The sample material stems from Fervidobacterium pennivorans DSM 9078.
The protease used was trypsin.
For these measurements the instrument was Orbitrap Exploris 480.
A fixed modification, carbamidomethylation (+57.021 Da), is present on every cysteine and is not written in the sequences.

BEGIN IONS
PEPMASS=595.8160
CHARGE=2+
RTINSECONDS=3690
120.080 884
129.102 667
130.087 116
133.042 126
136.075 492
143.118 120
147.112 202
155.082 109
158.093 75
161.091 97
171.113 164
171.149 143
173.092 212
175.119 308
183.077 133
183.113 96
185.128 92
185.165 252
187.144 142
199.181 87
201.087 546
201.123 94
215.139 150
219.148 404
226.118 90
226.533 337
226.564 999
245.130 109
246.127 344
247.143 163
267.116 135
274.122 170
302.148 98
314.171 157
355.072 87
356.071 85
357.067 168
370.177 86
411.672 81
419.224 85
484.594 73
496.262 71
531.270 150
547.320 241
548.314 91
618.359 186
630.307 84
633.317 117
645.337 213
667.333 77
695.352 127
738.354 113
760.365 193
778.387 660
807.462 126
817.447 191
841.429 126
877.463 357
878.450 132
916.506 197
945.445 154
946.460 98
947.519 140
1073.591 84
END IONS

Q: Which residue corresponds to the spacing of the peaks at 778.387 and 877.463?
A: The difference is 99.076, which corresponds to valine (V), residue mass 99.068.

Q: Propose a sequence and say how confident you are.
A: EALVCAGPFVK (99%)

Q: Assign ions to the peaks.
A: 120.08 F immonium; 129.10 y1-H2O; 130.09 y1-NH3; 133.04 C(cam) immonium; 147.11 y1; 173.09 a2; 183.08 b2-H2O; 201.09 b2; 226.12 internal AGP; 302.15 internal GPF; 314.17 b3; 547.32 y5; 618.36 y6; 778.39 y7; 877.46 y8; 945.45 b9

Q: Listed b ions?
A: b2, b3 and b9.

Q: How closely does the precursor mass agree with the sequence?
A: A theoretical m/z of 595.8155 puts the error at +0.8 ppm.